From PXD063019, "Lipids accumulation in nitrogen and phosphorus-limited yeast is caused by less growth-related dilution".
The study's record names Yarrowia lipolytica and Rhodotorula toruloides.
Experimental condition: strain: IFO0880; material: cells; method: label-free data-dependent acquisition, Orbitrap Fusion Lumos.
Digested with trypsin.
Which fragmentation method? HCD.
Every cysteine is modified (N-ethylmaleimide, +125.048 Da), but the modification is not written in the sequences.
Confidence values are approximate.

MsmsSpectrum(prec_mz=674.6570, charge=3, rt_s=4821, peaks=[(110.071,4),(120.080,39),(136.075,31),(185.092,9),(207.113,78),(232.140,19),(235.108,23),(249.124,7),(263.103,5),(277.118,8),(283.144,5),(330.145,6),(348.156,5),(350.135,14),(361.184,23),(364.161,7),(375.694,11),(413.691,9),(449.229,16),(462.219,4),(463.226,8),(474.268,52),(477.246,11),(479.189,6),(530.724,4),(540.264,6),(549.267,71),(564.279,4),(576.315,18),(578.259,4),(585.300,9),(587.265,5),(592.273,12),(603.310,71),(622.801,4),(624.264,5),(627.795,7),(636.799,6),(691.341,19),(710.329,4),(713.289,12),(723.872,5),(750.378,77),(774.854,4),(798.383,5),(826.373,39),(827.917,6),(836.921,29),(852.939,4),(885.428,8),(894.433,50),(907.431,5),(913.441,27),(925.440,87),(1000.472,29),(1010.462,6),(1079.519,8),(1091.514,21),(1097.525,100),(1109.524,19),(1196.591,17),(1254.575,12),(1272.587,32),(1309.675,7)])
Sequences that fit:
* SFDPEHIVPSYFELEGR (prob. 0.99)
Modifications: none
Backbone bonds with an ion: 13 of 16
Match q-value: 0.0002
Measured neutral mass: 2020.949 Da
Identified fragments: 110.071 H immonium, 120.080 F immonium, 136.075 Y immonium, 185.092 internal PS, 207.113 a2, 232.140 y2, 235.108 b2, 249.124 internal FE-CO, 263.103 internal FD, 277.118 internal FE, 330.145 internal PSY-H2O, 348.156 internal PSY, 350.135 b3, 361.184 y3, 364.161 internal PEH, 375.694 y6++, 413.691 b7++, 463.226 b8++, 474.268 y4, 477.246 internal PEHI, 479.189 internal DPEH, 540.264 y9-H2O++, 549.267 y9++, 576.315 internal PEHIV, 585.300 y5-H2O, 603.310 y5, 624.264 internal PSYFE, 627.795 b11-H2O++, 636.799 b11++, 710.329 b12++, 713.289 b6, 723.872 y12++, 750.378 y6, 774.854 b13++, 798.383 a7, 826.373 b7, 827.917 y14-H2O++, 836.921 y14++, 885.428 y15-H2O++, 894.433 y15++, 907.431 b8-H2O, 913.441 y7, 925.440 b8, 1000.472 y8, 1079.519 y9-H2O, 1091.514 b10-H2O, 1097.525 y9, 1109.524 b10, 1196.591 y10, 1254.575 b11-H2O, 1272.587 b11, 1309.675 y11